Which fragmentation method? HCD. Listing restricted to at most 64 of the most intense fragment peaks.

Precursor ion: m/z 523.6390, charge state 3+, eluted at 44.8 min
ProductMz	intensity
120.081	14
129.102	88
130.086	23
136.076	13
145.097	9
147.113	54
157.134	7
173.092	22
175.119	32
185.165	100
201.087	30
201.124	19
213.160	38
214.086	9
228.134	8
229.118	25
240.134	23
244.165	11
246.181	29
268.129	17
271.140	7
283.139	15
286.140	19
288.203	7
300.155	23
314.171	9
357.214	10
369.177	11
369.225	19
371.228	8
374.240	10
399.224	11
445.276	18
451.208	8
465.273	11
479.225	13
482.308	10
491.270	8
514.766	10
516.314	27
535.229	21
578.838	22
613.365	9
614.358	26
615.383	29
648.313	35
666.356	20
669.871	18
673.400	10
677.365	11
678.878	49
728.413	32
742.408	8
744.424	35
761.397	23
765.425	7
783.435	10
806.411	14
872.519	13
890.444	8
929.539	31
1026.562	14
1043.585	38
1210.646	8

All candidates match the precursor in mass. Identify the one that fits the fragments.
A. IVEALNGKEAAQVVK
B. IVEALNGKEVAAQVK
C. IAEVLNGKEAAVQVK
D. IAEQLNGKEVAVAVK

Option B. Matched b and y fragment ions: 13 for A, 16 for B, 12 for C and 5 for D.

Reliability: 0.99
Fragment ions:
147.113	y1
246.181	y2
374.240	y3
445.276	y4
516.314	y5
615.383	y6
744.424	y7
872.519	y8
929.539	y9
465.273	y9(2+)
1043.585	y10
578.838	y11(2+)
614.358	y12(2+)
678.878	y13(2+)
728.413	y14(2+)
213.160	b2
129.102	y1-18
130.086	y1-17
357.214	y3-17
1026.562	y10-17
669.871	y13-18(2+)
185.165	a2
173.092	internal EA-28
201.087	internal EA
201.124	internal VE-28
228.134	internal LN
229.118	internal VE
271.140	internal AAQ
300.155	internal VEA
314.171	internal EAL